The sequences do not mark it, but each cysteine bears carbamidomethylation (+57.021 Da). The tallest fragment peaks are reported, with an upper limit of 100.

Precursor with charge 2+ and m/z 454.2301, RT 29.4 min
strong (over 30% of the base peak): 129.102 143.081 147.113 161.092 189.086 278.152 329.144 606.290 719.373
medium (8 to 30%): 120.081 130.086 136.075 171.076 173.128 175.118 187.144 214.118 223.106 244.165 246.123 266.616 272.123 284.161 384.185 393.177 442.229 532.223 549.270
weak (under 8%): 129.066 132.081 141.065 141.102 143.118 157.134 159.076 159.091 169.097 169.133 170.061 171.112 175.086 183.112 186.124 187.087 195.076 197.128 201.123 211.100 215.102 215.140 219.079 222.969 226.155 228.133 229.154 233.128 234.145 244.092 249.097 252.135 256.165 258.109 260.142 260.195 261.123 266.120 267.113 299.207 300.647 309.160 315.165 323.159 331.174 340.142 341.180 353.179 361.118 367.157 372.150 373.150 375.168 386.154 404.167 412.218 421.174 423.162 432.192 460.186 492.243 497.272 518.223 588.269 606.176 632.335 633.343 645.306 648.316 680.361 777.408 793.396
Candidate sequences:
1) STLGGVN[Deamidated]MK (very high)
Modifications: deamidation on N7
Formula: C37H66N10O14S
Theoretical neutral mass: 906.4481 Da
Explained intensity: 60%
Bond coverage: 7 of 8
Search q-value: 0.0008
Protein: Testicular spindle-associated protein SHCBP1L (Shcbp1l, Q3TTP0)
Species: Mus musculus
Order not fixed by the main ion series: S1-T2
Peak assignments:
129.102 y1-H2O
130.086 y1-NH3
143.118 internal-LG-CO
147.113 y1
161.092 a2
171.076 b2-H2O
171.112 internal-LG
187.144 internal-TL-CO
189.086 b2
197.128 internal-TL-H2O
214.118 internal-GGV
215.102 internal-VN[Deamidated]
215.140 internal-TL
228.133 internal-LGG
260.142 y2-H2O
261.123 y2-NH3
272.123 internal-GVN[Deamidated]
278.152 y2
284.161 b3-H2O
329.144 internal-GGVN[Deamidated]
341.180 b4-H2O
375.168 y3-H2O
393.177 y3
492.243 y4
497.272 b6-H2O
549.270 y5
606.290 y6
719.373 y7

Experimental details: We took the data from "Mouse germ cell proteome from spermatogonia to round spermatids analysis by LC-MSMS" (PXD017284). Sample: Mus musculus. Sample conditions: material: male germ cells; time: round spermatids; fraction: fraction 1. Digestion of the proteins employed trypsin. MS2 spectra: HCD, acquired on Q Exactive HF.